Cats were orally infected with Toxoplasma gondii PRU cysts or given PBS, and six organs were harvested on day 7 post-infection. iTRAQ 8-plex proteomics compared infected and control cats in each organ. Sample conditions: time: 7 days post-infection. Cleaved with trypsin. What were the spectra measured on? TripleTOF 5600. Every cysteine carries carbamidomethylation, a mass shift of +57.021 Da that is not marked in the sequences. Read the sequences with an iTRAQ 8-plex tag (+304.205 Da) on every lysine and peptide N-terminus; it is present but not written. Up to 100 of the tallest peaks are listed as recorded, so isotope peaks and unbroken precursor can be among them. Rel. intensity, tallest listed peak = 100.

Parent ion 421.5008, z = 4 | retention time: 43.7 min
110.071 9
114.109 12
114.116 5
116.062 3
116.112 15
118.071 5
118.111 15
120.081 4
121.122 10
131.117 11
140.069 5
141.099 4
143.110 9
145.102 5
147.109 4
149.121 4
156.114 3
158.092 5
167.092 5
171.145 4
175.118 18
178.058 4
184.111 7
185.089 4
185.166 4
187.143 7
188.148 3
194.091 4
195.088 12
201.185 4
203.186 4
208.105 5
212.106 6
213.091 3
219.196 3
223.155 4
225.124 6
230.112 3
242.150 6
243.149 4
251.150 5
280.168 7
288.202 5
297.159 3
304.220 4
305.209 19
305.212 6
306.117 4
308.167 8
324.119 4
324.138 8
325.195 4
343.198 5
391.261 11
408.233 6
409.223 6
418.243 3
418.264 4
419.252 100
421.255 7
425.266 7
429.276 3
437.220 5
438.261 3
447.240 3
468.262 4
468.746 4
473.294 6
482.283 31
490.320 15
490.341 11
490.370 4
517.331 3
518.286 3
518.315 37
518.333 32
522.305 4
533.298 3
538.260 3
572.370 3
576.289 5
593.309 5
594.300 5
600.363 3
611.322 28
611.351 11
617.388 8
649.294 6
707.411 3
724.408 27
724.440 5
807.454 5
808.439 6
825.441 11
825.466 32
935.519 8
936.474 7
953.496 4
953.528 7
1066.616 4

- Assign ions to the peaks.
  * 175.12 = y1+ +R
* 288.20 = y2+ +L
* 425.27 = y3+ +H
* 482.28 = y4+ +G
* 611.32 = y5+ +E
* 724.41 = y6+ +L
* 825.47 = y7+ +T
* 953.53 = y8+ +Q
* 1066.62 = y9+ +L
* 419.25 = b1+ +N
* 518.32 = b2+ +V
* 617.39 = b3+ +V
* 158.09 = y1-NH3+
* 408.23 = y3-NH3+
* 593.31 = y5-H2O+
* 594.30 = y5-NH3+
* 297.16 = y5-H2O++
* 807.45 = y7-H2O+
* 808.44 = y7-NH3+
* 935.52 = y8-H2O+
* 936.47 = y8-NH3+
* 468.26 = y8-H2O++
* 468.75 = y8-NH3++
* 600.36 = b3-NH3+
* 391.26 = a1+
* 490.32 = a2+
* 167.09 = int(GH-CO)
* 195.09 = int(GH)
* 223.16 = int(HL-CO)
* 230.11 = int(QT)
* 242.15 = int(LQ)
* 251.15 = int(HL)
* 343.20 = int(LQT)
* 110.07 = imm(H)
* 305.21 = cleaved tag
* 114.11 = reporter ion
* 114.12 = reporter ion
* 116.11 = reporter ion
* 118.11 = reporter ion
* 121.12 = reporter ion

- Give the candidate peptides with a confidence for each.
  NVVLQTLEGHLR - 0.99

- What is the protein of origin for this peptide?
  Flotillin (FLOT2, A0ABI8AMH0), residues 101 to 112.

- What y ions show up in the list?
  y1, y2, y3, y4, y5, y6, y7, y8 and y9.